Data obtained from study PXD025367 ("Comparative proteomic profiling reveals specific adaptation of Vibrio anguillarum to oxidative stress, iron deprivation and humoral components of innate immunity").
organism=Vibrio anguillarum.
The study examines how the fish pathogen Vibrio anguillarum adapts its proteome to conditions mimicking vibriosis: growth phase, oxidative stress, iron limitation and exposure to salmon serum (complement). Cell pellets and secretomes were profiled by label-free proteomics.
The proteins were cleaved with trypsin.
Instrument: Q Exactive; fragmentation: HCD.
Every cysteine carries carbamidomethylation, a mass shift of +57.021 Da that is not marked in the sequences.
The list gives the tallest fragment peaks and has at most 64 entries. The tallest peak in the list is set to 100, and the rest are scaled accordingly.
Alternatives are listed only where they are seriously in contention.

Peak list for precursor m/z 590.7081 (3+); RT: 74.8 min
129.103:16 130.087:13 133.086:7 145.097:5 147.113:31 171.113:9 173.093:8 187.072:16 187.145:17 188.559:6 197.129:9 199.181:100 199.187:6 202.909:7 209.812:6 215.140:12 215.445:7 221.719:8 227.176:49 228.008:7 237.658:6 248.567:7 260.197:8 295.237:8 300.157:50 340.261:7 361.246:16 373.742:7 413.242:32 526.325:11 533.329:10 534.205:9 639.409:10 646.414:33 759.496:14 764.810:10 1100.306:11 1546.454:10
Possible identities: {"LLGELLVATTLLTATLK": "near certain, 99%"}
Chemical formula: C82H148N18O24 | Monoisotopic mass: 1769.0914 Da | Share of listed intensity explained: 79% | Cleavages seen: 10 of 16 | Protein: 33 kDa chaperonin (hslO, A0AAW4BGZ8) | Species: Vibrio anguillarum | Neutral mass: 1769.102 Da | Order taken from the database: G3-E4, V7-T10, T13-A14
Ions assigned:
m/z 147.113: y1+ +K
m/z 260.197: y2+ +L
m/z 361.246: y3+ +T
m/z 533.329: y5+ +TA
m/z 646.414: y6+ +L
m/z 759.496: y7+ +L
m/z 227.176: b2+ +LL
m/z 413.242: b4+ +GE
m/z 526.325: b5+ +L
m/z 639.409: b6+ +L
m/z 129.103: y1-H2O+
m/z 130.087: y1-NH3+
m/z 199.181: a2+
m/z 145.097: internal-AT-CO
m/z 171.113: internal-LG
m/z 173.093: internal-AT
m/z 187.072: internal-GE
m/z 187.145: internal-TL-CO
m/z 197.129: internal-TL-H2O
m/z 215.140: internal-TL
m/z 300.157: internal-LGE